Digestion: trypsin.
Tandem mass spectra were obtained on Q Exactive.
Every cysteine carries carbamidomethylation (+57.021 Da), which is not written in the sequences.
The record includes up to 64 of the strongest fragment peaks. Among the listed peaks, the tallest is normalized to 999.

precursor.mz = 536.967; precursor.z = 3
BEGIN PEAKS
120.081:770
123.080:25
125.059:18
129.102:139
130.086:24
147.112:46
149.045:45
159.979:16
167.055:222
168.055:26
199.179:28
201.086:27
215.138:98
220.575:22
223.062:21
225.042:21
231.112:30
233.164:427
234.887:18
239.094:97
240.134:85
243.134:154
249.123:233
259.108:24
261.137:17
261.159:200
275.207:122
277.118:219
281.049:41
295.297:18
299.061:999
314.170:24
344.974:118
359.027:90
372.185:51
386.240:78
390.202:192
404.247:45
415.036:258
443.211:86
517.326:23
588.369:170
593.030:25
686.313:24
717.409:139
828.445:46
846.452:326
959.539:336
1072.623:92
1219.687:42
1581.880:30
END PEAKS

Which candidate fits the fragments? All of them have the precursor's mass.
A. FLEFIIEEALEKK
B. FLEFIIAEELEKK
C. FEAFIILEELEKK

A fits best.

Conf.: 0.99
Fragment matches:
  147.112 y1
  275.207 y2
  404.247 y3
  517.326 y4
  588.369 y5
  717.409 y6
  846.452 y7
  959.539 y8
  1072.623 y9
  1219.687 y10
  261.159 b2
  390.202 b3
  129.102 y1-H2O
  130.086 y1-NH3
  386.240 y3-H2O
  828.445 y7-H2O
  372.185 b3-H2O
  233.164 a2
  201.086 internal EA
  215.138 internal LE-CO
  243.134 internal LE
  249.123 internal EF-CO
  259.108 internal EF-H2O
  277.118 internal EF
  314.170 internal EAL
  443.211 internal IEEA
  120.081 imm(F)